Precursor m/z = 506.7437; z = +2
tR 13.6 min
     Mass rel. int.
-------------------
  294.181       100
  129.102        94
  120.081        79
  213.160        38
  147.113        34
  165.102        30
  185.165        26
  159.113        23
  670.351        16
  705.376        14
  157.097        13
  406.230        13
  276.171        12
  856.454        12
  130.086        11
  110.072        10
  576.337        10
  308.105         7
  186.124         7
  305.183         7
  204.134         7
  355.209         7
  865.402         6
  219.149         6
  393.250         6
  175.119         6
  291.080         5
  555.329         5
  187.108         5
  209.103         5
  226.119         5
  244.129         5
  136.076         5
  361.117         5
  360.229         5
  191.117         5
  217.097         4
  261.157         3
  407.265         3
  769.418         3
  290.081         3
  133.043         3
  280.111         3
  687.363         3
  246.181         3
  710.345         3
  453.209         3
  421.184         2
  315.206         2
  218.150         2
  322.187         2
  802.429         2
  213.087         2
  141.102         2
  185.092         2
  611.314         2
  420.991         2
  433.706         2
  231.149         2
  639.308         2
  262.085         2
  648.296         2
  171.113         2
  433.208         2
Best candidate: FC[Carbamidomethyl]EAVTTGK, confident, 99%
Precursor error: +3.3 ppm | Cleavages seen: 7 of 8 | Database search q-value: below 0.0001 | Organism: Chlamydomonas reinhardtii
Peaks accounted for:
immonium F 120.081
y1-18 129.102
y1-17 130.086
immonium C(cam) 133.043
y1 147.113
y2-18 186.124
y2-17 187.108
y2 204.134
a2 280.111
y3 305.183
b2 308.105
int(C[Carbamidomethyl]EA) 361.117
y4 406.230
y8^2+ 433.208
y8^2+ iso1 433.706
y6 576.337
y7-18 687.363
y7 705.376
y8 865.402

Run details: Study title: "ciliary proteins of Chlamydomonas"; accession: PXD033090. Species sampled: Chlamydomonas reinhardtii. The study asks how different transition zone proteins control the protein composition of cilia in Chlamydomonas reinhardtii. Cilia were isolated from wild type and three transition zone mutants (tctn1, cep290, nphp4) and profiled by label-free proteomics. Cilia isolated by pH shock deciliation and sucrose gradient; RIPA lysis, acetone precipitation, reduction/alkylation, trypsin digestion in SDC; nano-LC C18 (EASY-nLC1200) on Q Exactive HF-X, DDA top 20 HCD; label-free quantification. Sample conditions: strain: 21gr (CC-1690, mt+); genotype: wild type; material: cilia. The proteins were cleaved with trypsin. Fragmentation was done with HCD.